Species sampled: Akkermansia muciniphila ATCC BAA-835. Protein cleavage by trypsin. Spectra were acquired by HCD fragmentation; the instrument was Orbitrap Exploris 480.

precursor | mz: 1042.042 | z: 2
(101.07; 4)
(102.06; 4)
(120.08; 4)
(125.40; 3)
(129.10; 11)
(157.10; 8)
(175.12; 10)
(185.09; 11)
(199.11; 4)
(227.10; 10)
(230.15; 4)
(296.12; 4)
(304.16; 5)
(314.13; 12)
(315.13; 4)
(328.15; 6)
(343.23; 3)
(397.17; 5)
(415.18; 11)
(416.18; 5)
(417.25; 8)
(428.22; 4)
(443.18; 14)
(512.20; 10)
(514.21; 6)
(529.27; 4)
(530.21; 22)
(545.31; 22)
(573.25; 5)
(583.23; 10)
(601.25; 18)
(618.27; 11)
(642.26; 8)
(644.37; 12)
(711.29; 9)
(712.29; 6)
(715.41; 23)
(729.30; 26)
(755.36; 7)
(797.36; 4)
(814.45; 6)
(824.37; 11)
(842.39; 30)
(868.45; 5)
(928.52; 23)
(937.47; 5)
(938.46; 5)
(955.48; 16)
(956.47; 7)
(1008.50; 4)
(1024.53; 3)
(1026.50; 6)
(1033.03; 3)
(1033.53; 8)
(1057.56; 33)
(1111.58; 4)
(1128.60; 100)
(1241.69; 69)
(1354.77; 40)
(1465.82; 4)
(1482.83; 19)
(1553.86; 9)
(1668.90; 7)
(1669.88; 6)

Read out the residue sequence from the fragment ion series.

The uncharged mass of the precursor at m/z 1042.042 (2+) is 2082.069 Da.

Starting from water plus a proton (19.018), the y series reads from the C-terminus:
y1 175.12: +156.10 = R
y2 304.16: +129.04 = E
y3 417.25: +113.09 = L/I
y4 545.31: +128.06 = Q
y5 644.37: +99.06 = V
y6 715.41: +71.04 = A
y8 928.52: +213.11 = tentatively G + R, or N + V, order unknown
y9 1057.56: +129.04 = E
y10 1128.60: +71.04 = A
y11 1241.69: +113.09 = L/I
y12 1354.77: +113.08 = L/I
y13 1482.83: +128.06 = Q
y14 1553.86: +71.03 = A
y15 1668.90: +115.04 = D
What remains between the final y ion and the whole peptide (MH+)? 414.18 = residues left unassigned

b ions, from the N-terminus, starting at a proton (1.007):
b2 185.09: +184.08 = tentatively P + S, order unknown
b3 314.13: +129.04 = E
b4 415.18: +101.05 = T
b5 530.21: +115.03 = D
b6 601.25: +71.04 = A
b7 729.30: +128.05 = Q
b8 842.39: +113.09 = L/I
b9 955.48: +113.09 = L/I
b10 1026.50: +71.02 = A

What the steps support is {184.08}ETDAQLLAE{213.11}AVQLER; they leave the rest open. Any L could be I.

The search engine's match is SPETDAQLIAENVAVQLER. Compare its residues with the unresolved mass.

- SP: calculated 184.085, observed 184.08
- NV: calculated 213.111, observed 213.11
The whole peptide comes to 2082.059 Da, against 2082.069 measured.

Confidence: almost certain
What each peak is: 101.07 [imm(Q)], 102.06 [imm(E)], 157.10 [a2], 175.12 [y1], 185.09 [b2], 199.11 [int PE-CO], 227.10 [int PE], 296.12 [b3-H2O], 304.16 [y2], 314.13 [b3], 315.13 [int DAQ], 328.15 [int PET], 397.17 [b4-H2O], 415.18 [b4], 416.18 [int TDAQ], 417.25 [y3], 428.22 [int DAQL], 443.18 [int PETD], 512.20 [b5-H2O], 530.21 [b5], 545.31 [y4], 573.25 [a6], 583.23 [b6-H2O], 601.25 [b6], 644.37 [y5], 711.29 [b7-H2O], 715.41 [y6], 729.30 [b7], 824.37 [b8-H2O], 842.39 [b8], 928.52 [y8], 937.47 [b9-H2O], 938.46 [b9-H2O M+1], 955.48 [b9], 1008.50 [b10-H2O], 1026.50 [b10], 1033.03 [precursor-H2O++], 1033.53 [precursor-NH3++], 1057.56 [y9], 1111.58 [y10-NH3], 1128.60 [y10], 1241.69 [y11], 1354.77 [y12], 1482.83 [y13], 1553.86 [y14], 1668.90 [y15]